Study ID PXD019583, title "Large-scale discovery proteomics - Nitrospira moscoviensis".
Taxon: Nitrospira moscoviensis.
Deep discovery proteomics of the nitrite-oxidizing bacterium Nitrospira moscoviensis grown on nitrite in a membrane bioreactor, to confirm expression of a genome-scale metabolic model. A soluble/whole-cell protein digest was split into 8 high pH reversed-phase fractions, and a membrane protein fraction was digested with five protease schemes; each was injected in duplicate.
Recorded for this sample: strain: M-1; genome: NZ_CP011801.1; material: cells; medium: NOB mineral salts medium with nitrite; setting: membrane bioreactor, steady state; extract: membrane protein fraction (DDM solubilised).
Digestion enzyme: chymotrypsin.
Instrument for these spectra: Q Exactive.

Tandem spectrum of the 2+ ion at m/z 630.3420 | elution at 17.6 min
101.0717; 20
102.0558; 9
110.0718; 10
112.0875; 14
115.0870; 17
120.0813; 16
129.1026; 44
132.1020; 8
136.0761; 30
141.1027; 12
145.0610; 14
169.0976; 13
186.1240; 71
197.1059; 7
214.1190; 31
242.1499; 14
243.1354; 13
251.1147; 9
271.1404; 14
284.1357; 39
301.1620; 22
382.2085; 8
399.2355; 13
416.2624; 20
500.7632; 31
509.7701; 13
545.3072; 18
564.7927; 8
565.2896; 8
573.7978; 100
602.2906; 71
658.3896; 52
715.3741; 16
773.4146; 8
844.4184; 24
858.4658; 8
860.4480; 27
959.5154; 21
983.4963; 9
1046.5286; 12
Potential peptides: {"SGRVSDLERQL": "high"}
Formula: C51H90N18O19
Monoisotopic mass: 1258.6630 Da
Error: +5.1 ppm
Share of listed intensity explained: 54%
Cleavages seen: 9 of 10
Organism: Nitrospira moscoviensis
Order not fixed by the main ion series: S1-G2
Ion assignments:
b6: 602.2906
y5: 658.3896
b3-NH3: 284.1357
b9²⁺: 500.7632
y7: 860.4480
b8: 844.4184
b3: 301.1620
y8: 959.5154
imm Q: 101.0717
y3: 416.2624
y4: 545.3072
b7: 715.3741
b2: 145.0610
imm R-NH3: 112.0875
y2-H2O: 242.1499
y2-NH3: 243.1354
y3-NH3: 399.2355
imm E: 102.0558
b9-NH3: 983.4963
b10²⁺ isotope: 565.2896
b10²⁺: 564.7927
y1: 132.1020
y6: 773.4146